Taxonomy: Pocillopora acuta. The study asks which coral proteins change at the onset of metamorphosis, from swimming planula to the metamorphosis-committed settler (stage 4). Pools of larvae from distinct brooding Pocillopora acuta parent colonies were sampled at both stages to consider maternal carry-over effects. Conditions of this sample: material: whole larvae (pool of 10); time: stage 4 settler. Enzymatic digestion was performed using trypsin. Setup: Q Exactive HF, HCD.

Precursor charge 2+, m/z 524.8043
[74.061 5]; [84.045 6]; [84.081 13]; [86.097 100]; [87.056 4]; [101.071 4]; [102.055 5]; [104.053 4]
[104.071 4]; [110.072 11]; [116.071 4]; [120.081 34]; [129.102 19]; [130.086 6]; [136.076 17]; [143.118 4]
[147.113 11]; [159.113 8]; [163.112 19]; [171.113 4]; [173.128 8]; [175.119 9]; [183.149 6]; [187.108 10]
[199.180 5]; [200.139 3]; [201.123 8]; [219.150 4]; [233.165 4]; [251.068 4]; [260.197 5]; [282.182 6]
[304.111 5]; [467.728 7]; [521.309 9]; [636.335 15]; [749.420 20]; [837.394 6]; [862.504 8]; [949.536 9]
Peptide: VSILDGGFLK (prob. 0.99)
PTMs: none
Formula: C49H81N11O14
Precursor error: -2.3 ppm
Matched intensity: 66%
Bond coverage: 7 of 9
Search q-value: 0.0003
Source protein: Rhodanese domain-containing protein (pdam_00003694, A0A3M6UEM0)
Protein positions: 119-128
Measured neutral mass: 1047.594 Da
Order taken from the database: G6-F8
Ion assignments:
* 86.097 = L/I immonium
* 120.081 = F immonium
* 749.420 = y_7+
* 129.102 = y_1-H2O+
* 636.335 = y_6+
* 84.081 = K-NH3 immonium
* 147.113 = y_1+
* 187.108 = b_2+
* 949.536 = y_9+
* 521.309 = y_5+
* 862.504 = y_8+
* 173.128 = internal SI-CO
* 159.113 = a_2+
* 201.123 = internal SI
* 130.086 = y_1-NH3+
* 282.182 = b_3-H2O+
* 260.197 = y_2+